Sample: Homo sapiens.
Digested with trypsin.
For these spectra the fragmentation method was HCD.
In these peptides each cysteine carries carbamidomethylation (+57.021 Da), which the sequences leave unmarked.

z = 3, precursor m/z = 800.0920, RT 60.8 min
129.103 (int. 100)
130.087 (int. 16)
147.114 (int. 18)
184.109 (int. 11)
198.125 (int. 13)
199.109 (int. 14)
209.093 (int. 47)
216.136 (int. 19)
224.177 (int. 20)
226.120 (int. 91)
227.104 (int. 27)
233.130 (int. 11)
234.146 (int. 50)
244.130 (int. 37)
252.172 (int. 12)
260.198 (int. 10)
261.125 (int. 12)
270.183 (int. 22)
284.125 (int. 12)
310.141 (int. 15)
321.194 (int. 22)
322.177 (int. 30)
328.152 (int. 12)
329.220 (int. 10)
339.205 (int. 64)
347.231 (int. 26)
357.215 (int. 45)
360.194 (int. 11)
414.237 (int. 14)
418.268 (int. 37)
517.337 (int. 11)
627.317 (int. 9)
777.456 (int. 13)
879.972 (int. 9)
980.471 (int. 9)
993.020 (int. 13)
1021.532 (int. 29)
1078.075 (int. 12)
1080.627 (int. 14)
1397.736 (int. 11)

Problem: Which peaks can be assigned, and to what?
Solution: [(129.103, "y1-18"), (130.087, "y1-17"), (147.114, "y1"), (199.109, "b4-17^2+"), (216.136, "a2"), (226.120, "b2-18"), (227.104, "b2-17"), (233.130, "int(PY-28)"), (234.146, "y2"), (244.130, "b2"), (261.125, "int(PY)"), (284.125, "int(GPE)"), (310.141, "int(PET-18)"), (328.152, "int(PET)"), (329.220, "a3"), (339.205, "b3-18"), (347.231, "y3"), (357.215, "b3"), (360.194, "int(PYV)"), (414.237, "b4"), (418.268, "y4"), (517.337, "y5"), (777.456, "y7"), (879.972, "y15^2+"), (993.020, "y17^2+"), (1021.532, "y18^2+"), (1078.075, "y19^2+"), (1080.627, "y9"), (1397.736, "y12")]

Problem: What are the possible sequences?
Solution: DKLGPETFLAMDRFPYVALSK (99%)